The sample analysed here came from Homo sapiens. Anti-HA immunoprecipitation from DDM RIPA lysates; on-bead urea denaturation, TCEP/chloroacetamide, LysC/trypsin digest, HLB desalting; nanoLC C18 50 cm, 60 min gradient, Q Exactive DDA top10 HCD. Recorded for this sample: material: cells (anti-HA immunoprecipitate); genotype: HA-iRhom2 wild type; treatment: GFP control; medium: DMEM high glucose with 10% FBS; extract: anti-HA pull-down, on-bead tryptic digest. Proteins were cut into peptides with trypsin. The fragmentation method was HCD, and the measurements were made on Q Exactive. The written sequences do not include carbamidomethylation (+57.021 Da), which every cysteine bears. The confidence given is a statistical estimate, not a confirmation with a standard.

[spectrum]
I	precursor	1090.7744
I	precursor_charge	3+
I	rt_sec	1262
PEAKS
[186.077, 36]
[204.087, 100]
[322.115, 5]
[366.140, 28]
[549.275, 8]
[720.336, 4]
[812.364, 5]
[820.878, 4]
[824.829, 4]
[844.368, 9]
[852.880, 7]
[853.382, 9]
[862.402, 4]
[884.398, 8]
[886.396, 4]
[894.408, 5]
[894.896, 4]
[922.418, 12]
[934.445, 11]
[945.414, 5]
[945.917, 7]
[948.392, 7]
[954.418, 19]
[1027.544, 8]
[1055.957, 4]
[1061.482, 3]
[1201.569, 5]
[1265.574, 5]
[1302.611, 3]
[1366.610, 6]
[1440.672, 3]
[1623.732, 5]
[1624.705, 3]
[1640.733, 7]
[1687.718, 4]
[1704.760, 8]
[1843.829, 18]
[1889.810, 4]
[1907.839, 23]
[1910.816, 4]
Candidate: SNHTGFLHM(ox)DCEIK carrying about 1566 Da of N-glycan of unsettled composition
Confidence: 90%
Identified fragments:
204.087: ox HexNAc
186.077: ox HexNAc-H2O
366.140: ox HexHexNAc
1907.839: Y1+
954.418: Y1++
853.382: Y0++ iso1
1704.760: Y0+
549.275: y4+
884.398: y7-CH4SO+
948.392: y7+
852.880: Y0++
1366.610: y11+
1265.574: y10+
322.115: b3-NH3+
1201.569: y10-CH4SO+
894.408: b8+
1055.957: Y2++
1061.482: y8+
1302.611: y11-CH4SO+